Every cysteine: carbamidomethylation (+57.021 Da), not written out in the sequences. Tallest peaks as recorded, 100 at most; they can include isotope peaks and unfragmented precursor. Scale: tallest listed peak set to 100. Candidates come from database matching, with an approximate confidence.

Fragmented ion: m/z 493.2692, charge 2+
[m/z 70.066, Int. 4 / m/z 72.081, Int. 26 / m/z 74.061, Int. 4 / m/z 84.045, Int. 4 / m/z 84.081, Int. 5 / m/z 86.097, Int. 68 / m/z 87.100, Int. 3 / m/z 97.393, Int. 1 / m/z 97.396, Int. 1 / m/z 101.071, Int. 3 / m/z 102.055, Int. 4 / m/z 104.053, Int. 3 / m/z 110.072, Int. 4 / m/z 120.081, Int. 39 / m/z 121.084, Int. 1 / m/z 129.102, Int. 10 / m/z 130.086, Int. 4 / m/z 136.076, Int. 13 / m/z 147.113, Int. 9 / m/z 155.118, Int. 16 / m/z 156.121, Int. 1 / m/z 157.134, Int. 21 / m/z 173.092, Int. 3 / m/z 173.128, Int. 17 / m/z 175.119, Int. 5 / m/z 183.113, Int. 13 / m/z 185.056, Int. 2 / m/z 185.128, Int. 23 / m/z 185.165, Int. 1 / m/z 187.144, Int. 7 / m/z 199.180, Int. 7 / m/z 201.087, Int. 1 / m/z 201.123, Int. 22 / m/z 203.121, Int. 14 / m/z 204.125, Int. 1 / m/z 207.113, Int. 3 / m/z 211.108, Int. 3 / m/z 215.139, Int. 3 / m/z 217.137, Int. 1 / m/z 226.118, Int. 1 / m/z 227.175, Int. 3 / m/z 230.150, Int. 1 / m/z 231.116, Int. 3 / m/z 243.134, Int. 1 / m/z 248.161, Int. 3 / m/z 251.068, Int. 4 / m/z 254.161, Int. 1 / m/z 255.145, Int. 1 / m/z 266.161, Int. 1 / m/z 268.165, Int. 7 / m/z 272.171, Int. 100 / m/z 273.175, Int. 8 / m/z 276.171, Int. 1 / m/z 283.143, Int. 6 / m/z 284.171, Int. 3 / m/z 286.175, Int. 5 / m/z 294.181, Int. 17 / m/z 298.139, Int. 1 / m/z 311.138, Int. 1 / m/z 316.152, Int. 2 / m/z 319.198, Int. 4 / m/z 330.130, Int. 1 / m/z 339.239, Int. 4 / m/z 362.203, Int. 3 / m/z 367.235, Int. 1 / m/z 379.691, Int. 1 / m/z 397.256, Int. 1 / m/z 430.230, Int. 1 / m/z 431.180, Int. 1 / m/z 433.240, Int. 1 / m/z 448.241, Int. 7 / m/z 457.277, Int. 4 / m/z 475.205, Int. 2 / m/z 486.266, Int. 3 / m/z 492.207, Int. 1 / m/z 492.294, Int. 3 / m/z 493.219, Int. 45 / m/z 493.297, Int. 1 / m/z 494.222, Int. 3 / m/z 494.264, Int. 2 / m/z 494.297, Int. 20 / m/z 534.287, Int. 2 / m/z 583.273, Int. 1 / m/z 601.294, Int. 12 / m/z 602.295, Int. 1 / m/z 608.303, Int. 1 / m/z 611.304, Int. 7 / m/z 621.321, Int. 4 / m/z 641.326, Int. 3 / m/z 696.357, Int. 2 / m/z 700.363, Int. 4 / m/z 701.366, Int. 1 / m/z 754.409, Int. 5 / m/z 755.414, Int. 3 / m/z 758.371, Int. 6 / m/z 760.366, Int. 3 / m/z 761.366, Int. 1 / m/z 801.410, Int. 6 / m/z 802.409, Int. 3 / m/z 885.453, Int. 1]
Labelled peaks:
175.119: y1 +R
272.171: y2 +P
486.266: y4 +VD
601.294: y5 +D
700.363: y6 +V
801.410: y7 +T
185.128: b2 +LA
286.175: b3 +T
254.161: y2-H2O
255.145: y2-NH3
268.165: b3-H2O
367.235: b4-H2O
696.357: b7-H2O
157.134: a2
173.092: int. AT
173.128: int. TV-CO
183.113: int. TV-H2O
201.123: int. TV
298.139: int. TVD-H2O
316.152: int. TVD
330.130: int. DVD
70.066: imm. P
72.081: imm. V
74.061: imm. T
86.097: imm. L/I
87.100: imm. L/I M+1
273.175: y2 M+1
602.295: y5 M+1
701.366: y6 M+1
802.409: y7 M+1
Peptide call: LATVDVDPR [confident]
Modified residues: none | Formula: C42H72N12O15 | Monoisotopic mass: 984.5240 Da | Matched intensity: 51% | Backbone bonds with an ion: 6 of 8 | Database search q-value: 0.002 | Protein: BHLH domain-containing protein (PLOB_00025337, A0ABN8MWH9) | Observed mass: 984.524 Da | Termini: one end was not made by the enzyme | Residues the ladder does not order: L1-A2, V6-D7

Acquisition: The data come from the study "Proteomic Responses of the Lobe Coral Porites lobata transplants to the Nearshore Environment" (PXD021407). Sample: Porites lobata. Sample details: material: coral fragment; extract: host S9 post-mitochondrial protein fraction, tryptic digest. The digestion used trypsin. Data were collected with HCD fragmentation on Q Exactive.